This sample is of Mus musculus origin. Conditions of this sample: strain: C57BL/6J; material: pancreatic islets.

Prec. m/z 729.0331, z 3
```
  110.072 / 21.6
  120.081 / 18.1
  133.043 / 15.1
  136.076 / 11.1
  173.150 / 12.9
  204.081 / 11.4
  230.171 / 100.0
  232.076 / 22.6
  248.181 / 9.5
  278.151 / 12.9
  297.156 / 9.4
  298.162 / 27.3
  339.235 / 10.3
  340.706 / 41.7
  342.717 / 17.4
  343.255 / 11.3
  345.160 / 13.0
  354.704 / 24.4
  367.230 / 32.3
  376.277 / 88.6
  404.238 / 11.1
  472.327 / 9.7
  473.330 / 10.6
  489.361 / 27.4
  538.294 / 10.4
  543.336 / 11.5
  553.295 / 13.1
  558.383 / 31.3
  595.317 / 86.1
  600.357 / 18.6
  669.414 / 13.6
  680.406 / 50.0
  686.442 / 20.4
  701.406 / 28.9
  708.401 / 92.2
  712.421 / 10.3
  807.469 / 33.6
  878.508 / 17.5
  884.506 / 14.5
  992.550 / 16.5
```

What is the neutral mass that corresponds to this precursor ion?
2184.077 Da, i.e. (m/z − 1.00728) × 3.

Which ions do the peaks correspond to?
y1 +K[TMT6plex] 376.277, y2 +L 489.361, b1 +[TMT6plex]-H 367.230, b4 +GGG 538.294, b5 +G 595.317, b5++ 298.162, b6 +I 708.401, b6++ 354.704, b7 +V 807.469, b7++ 404.238, b8 +A 878.508, b9 +N 992.550, y3-H3PO4 558.383, y4-H3PO4 686.442, a1 339.235, a6 680.406, imm(H) 110.072, intact tag 230.171

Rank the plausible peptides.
{"[TMT6plex]-HGGGGIVANLS[Phospho]EQS[Phospho]LK[TMT6plex]": "confident"}

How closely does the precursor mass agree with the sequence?
The error is +1.3 ppm relative to the theoretical m/z of 729.0322.

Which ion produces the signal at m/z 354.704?
The identity of the m/z 354.704 peak is b6++: the first 6 residues (HGGGGI), charge 2+.